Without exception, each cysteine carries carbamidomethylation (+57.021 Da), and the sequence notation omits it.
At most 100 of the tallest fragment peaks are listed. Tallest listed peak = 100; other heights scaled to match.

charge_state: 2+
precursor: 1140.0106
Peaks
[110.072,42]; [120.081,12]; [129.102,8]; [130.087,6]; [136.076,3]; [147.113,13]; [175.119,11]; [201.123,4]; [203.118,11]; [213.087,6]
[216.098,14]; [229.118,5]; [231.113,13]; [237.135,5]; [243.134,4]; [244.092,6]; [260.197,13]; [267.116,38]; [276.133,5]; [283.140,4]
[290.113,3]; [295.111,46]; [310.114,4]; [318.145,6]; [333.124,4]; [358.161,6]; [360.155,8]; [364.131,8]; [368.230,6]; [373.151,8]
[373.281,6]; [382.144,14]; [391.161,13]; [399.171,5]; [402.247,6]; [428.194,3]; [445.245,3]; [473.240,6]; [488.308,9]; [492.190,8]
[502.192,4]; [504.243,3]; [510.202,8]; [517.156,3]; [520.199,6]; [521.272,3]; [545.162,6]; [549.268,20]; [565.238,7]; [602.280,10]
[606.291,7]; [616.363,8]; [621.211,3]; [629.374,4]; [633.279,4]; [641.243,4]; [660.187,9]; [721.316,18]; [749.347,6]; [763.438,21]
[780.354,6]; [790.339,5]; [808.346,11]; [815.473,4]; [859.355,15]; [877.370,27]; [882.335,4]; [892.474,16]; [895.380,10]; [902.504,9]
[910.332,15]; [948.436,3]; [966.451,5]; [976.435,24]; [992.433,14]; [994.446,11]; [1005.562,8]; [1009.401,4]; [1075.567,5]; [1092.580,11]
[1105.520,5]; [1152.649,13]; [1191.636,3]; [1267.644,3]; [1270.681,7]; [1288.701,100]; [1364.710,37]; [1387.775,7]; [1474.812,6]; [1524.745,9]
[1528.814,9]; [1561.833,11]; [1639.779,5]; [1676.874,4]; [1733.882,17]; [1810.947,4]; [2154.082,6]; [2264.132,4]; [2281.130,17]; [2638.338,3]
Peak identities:
147.113	y(1)
260.197	y(2)
373.281	y(3)
488.308	y(4)
616.363	y(5)
763.438	y(6)
892.474	y(7)
1005.562	y(8)
1364.710	y(11)
1524.745	y(12)
295.111	b(2)
382.144	b(3)
510.202	b(4)
641.243	b(5)
129.102	y(1)-H2O
130.087	y(1)-NH3
231.113	b(2)-CH4SO
318.145	b(3)-CH4SO
364.131	b(3)-H2O
492.190	b(4)-H2O
267.116	a(2)
360.155	internal-PDF
391.161	internal-FQD
473.240	internal-PDFL
504.243	internal-FQDI
602.280	internal-PDFLE
749.347	internal-PDFLEF
120.081	imm(F)
Peptide: M[Oxidation]FSQMNCPDFLEFQDILK (0.99)
Mods: oxidation on M1; Share of listed intensity explained: 35%; Bonds covered: 14 of 17; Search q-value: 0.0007; From protein: Protein MIX23 (LOC118268266, A0A2H1WUR8); Organism: Spodoptera frugiperda; Order not shown by the fragments: M1-F2, P8-F10

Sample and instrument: Species listed for the study: Spodoptera frugiperda and Trichoplusia ni. Sample details: strain: Sf21; material: cells; extract: tryptic peptides, high pH reversed-phase prefractionated; method: MaxQuant Andromeda peak list, HCD FTMS. The digest was prepared with trypsin. Fragment m/z values are singly charged equivalents where a charge could be assigned, and as recorded otherwise.